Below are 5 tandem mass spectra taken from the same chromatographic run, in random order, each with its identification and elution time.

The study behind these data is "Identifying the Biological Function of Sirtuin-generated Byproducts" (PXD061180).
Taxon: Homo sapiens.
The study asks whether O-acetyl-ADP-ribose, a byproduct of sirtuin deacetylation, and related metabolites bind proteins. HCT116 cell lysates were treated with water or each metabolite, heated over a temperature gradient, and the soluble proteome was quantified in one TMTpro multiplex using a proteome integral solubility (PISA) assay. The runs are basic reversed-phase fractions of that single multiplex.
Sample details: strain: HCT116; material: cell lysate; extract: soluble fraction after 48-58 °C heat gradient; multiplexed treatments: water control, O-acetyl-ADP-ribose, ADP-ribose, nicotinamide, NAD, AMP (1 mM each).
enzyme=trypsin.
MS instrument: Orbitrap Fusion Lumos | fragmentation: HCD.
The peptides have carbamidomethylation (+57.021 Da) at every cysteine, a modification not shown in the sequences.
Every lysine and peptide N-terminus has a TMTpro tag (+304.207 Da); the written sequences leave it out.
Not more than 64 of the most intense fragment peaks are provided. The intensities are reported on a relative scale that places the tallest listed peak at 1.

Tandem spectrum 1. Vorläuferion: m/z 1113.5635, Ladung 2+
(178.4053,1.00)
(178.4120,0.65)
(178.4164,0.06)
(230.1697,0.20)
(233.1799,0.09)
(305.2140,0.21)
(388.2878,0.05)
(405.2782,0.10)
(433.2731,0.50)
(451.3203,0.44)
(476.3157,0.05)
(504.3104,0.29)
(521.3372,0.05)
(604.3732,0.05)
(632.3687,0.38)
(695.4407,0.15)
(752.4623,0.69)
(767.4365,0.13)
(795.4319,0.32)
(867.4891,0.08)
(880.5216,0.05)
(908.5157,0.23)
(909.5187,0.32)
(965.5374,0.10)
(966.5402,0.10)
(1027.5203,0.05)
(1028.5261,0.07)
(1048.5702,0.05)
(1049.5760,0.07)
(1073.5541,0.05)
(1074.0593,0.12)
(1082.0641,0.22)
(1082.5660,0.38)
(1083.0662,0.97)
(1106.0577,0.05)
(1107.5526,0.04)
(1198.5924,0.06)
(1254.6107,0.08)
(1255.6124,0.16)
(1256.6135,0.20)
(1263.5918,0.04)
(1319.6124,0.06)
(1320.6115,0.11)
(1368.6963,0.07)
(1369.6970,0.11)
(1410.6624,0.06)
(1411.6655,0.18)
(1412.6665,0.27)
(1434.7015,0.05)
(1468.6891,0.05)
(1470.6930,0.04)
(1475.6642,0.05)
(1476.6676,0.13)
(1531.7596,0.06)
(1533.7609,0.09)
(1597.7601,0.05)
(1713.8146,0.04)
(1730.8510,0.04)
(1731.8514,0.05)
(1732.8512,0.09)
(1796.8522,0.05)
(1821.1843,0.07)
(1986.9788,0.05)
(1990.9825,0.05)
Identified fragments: y1 = 451.32; y3 = 695.44; y4 = 752.46; y5 = 867.49; y6 = 1027.52; b1 = 433.27; b2 = 504.31; b3 = 632.37; b4 = 795.43; b5 = 908.52; b6 = 965.54; y9-CH4SO = 1254.61; b7-CH4SO = 1048.57; b10-CH4SO = 1410.66; a1 = 405.28; a2 = 476.32; a3 = 604.37; a4 = 767.44; a5 = 880.52; tag ion = 305.21; b6 M+1 = 966.54
Top candidate: QAQYLGM[Oxidation]SCDGPFK [99%]
Recorded at 33.7 min

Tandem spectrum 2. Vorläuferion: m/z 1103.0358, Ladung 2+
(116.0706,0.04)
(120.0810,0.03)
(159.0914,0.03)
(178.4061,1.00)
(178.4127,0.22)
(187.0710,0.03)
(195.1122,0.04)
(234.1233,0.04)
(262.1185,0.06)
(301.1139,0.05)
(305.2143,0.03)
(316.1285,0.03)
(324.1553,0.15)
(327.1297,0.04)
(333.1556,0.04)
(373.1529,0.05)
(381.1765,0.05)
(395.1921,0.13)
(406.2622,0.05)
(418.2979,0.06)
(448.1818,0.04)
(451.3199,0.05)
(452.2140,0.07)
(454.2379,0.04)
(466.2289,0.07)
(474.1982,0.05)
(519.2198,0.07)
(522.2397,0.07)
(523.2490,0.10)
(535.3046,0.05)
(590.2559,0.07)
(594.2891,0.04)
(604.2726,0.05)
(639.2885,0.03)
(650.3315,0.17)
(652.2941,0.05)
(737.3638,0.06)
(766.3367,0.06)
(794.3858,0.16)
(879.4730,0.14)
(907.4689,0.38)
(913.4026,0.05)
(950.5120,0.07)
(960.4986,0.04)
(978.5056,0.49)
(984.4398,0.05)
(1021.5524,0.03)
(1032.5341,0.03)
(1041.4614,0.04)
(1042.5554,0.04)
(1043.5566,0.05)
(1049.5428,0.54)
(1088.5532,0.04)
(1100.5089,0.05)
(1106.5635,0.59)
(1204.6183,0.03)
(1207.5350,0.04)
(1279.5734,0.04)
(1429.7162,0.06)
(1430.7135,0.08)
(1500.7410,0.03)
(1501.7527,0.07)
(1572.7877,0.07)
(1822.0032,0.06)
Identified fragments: y1 = 116.07; b1 = 406.26; b2 = 535.30; b3 = 650.33; b4 = 737.36; b5 = 794.39; b6 = 907.47; b7 = 978.51; b8 = 1049.54; b9 = 1106.56; b12 = 1429.72; b13 = 1500.74; y10-H2O = 984.44; b7-H2O = 960.50; b9-H2O = 1088.55; a6 = 879.47; a7 = 950.51; a8 = 1021.55; internal-GE = 187.07; internal-PP = 195.11; internal-NF-CO = 234.12; internal-NF = 262.12; internal-GEN = 301.11; internal-PPE = 324.16; internal-NFA = 333.16; internal-GPPE = 381.18; internal-PPEA = 395.19; internal-GENF = 448.18; internal-PPEAA = 466.23; internal-PPEAAG = 523.25; F immonium = 120.08; tag ion = 305.21; b12 M+1 = 1430.71
Top candidate: TEDSGLAAGPPEAAGENFAP [99%]
Recorded at 48.0 min

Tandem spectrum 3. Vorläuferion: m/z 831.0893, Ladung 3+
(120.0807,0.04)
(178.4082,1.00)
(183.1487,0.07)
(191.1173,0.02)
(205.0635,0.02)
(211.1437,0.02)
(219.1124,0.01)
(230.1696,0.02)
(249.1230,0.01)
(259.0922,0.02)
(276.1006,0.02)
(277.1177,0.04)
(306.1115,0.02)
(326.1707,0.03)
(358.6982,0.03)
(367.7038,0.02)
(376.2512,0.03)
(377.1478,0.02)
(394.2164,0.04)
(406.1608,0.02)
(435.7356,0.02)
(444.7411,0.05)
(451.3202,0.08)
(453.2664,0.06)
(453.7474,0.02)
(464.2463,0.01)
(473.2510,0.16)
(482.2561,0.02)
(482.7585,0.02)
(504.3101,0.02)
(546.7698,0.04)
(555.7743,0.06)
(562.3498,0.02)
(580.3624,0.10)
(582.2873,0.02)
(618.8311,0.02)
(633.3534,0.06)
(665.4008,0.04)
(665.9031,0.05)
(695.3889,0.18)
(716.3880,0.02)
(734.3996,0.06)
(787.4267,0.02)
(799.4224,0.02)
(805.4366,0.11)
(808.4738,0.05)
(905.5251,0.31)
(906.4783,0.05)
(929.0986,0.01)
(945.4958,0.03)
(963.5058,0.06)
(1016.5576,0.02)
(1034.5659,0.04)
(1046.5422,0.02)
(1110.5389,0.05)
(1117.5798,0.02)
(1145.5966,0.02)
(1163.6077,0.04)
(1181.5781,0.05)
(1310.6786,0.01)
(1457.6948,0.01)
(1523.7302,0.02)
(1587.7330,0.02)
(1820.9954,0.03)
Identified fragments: y1 = 451.32; y2 = 580.36; y3 = 695.39; y4 = 808.47; y5 = 905.53; y5^2 = 453.27; y6 = 1034.57; y7 = 1163.61; y8 = 1310.68; b1 = 376.25; b2 = 504.31; b3 = 633.35; b4 = 734.40; b5 = 805.44; b6 = 906.48; b7 = 963.51; b8 = 1110.54; b9 = 1181.58; b11 = 1457.69; y2-H2O = 562.35; y6-H2O = 1016.56; y7-H2O = 1145.60; b4-H2O = 716.39; b5-H2O = 787.43; b7-H2O = 945.50; b8-CH4SO = 1046.54; b9-CH4SO = 1117.58; internal-PI-CO = 183.15; internal-AF-CO = 191.12; internal-GM[Oxidation] = 205.06; internal-PI = 211.14; internal-AF = 219.11; internal-FE-CO = 249.12; internal-EE = 259.09; internal-GM[Oxidation]A = 276.10; internal-FE = 277.12; internal-TGM[Oxidation] = 306.11; internal-PID = 326.17; internal-ATGM[Oxidation] = 377.15; internal-FEE = 406.16; F immonium = 120.08
Top candidate: AQETATGM[Oxidation]AFEEPIDEK [99%]
Recorded at 32.9 min

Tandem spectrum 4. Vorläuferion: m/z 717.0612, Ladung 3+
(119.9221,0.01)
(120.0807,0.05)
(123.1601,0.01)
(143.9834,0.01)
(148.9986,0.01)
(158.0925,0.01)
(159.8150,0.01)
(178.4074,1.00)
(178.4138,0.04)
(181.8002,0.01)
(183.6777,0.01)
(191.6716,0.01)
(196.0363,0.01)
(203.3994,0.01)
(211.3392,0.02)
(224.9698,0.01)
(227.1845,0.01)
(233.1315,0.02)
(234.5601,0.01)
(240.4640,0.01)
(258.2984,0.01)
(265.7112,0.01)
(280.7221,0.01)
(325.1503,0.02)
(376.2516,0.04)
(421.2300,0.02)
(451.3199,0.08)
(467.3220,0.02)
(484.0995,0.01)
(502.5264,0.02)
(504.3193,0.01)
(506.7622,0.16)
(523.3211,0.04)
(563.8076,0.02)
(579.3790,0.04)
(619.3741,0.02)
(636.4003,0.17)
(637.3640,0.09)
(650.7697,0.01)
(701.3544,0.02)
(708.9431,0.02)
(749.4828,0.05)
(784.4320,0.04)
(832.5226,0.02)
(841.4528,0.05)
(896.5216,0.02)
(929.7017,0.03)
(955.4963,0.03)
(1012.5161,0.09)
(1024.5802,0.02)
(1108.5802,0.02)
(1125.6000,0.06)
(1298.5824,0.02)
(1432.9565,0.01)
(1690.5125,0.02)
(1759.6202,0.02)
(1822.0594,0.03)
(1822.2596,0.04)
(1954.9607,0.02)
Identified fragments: y1 = 451.32; y2 = 579.38; y3 = 636.40; y4 = 749.48; y5 = 896.52; y6 = 1024.58; b1 = 376.25; b2 = 523.32; b3 = 637.36; b4 = 784.43; b5 = 841.45; b6 = 955.50; b7 = 1012.52; b8 = 1125.60; y3-NH3 = 619.37; y5-CH4SO = 832.52; b8-NH3 = 1108.58; F immonium = 120.08
Top candidate: AFNFGNGLQM[Oxidation]LGQK [99%]
Recorded at 72.6 min

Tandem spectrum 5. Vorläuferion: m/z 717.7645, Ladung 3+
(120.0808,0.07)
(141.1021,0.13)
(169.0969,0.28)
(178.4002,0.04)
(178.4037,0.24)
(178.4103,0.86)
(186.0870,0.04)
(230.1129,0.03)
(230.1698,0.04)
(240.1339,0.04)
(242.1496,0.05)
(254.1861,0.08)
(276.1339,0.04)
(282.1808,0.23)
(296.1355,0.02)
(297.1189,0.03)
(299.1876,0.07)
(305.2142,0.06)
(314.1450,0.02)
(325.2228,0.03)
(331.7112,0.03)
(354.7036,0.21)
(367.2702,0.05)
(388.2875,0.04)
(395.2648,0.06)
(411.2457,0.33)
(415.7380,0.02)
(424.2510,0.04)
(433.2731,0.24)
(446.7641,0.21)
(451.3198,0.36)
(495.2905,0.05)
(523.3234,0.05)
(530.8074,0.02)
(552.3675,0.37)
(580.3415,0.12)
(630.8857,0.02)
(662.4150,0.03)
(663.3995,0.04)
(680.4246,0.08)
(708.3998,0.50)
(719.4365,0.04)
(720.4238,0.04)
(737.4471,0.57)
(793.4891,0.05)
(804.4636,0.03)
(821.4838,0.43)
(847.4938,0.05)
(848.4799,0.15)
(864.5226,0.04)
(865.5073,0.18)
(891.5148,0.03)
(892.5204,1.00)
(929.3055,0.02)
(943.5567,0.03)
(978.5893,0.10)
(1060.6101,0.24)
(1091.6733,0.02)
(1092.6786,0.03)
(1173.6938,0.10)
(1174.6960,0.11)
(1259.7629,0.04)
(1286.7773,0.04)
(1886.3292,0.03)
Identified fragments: y1 = 451.32; y2 = 552.37; y3 = 680.42; y4 = 737.45; y5 = 865.51; y6 = 978.59; y7 = 1091.67; y9 = 1259.76; b1 = 433.27; b2 = 580.34; b3 = 708.40; b4 = 821.48; b5 = 892.52; b7 = 1060.61; b8 = 1173.69; b9 = 1286.78; y3-H2O = 662.42; y3-NH3 = 663.40; y3-H2O^2 = 331.71; y4-H2O = 719.44; y4-NH3 = 720.42; y5-H2O = 847.49; y5-NH3 = 848.48; y5-H2O^2 = 424.25; b4-NH3 = 804.46; a4 = 793.49; a5 = 864.52; internal-AP-CO = 141.10; internal-AP = 169.10; internal-QG = 186.09; internal-QT = 230.11; internal-APA = 240.13; internal-QL = 242.15; internal-FQ = 276.13; internal-LAP = 282.18; internal-QGQ = 314.15; internal-PAIL = 395.26; internal-PAILQ = 523.32; F immonium = 120.08; tag ion = 305.21; y7 M+1 = 1092.68; b8 M+1 = 1174.70
Top candidate: QFQLAPAILQGQTK [99%]
Recorded at 75.8 min